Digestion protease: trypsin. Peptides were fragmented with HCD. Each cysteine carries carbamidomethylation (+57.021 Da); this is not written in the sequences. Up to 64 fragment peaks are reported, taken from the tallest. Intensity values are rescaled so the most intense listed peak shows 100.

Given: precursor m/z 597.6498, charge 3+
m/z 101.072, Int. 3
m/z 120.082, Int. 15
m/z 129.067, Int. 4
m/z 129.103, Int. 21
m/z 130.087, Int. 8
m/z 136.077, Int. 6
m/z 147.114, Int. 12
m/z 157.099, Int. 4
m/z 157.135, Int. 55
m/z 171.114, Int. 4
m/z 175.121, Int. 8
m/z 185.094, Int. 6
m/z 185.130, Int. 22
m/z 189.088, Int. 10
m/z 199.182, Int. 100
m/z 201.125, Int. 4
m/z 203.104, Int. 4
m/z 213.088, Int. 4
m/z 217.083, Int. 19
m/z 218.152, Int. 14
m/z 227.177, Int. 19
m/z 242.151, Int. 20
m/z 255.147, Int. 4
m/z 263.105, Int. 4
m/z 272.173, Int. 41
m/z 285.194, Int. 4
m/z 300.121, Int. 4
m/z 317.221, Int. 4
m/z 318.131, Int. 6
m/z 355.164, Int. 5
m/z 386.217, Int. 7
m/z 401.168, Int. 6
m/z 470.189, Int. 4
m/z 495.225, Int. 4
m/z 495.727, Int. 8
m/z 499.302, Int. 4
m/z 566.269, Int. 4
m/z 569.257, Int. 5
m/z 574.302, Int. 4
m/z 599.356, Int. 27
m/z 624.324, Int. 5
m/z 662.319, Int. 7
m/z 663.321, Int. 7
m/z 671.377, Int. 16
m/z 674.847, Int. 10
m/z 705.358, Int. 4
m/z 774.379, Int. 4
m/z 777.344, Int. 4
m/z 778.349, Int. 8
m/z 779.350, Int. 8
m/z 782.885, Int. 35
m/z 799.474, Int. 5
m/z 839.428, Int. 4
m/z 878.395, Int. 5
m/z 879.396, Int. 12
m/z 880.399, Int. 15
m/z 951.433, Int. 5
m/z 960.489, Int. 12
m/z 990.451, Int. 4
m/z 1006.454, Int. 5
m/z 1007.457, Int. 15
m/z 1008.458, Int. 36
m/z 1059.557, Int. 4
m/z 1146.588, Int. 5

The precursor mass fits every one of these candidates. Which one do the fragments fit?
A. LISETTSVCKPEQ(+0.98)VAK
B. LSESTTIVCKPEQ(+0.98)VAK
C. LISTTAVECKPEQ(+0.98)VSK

Final answer: A, LISETTSVCKPEQ(+0.98)VAK. The number of matched b and y ions is 11 for A, 7 for B and 4 for C.

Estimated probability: 99%
Assigned peaks: {"129.103": "y1-H2O", "130.087": "y1-NH3", "147.114": "y1", "199.182": "a2", "201.125": "y2-NH3", "218.152": "y2", "227.177": "b2", "300.121": "int. SET-H2O", "317.221": "y3", "318.131": "int. SET", "624.324": "y11++", "674.847": "y12++", "774.379": "y14-NH3++", "782.885": "y14++", "839.428": "y15++", "960.489": "y8", "1059.557": "y9", "1146.588": "y10"}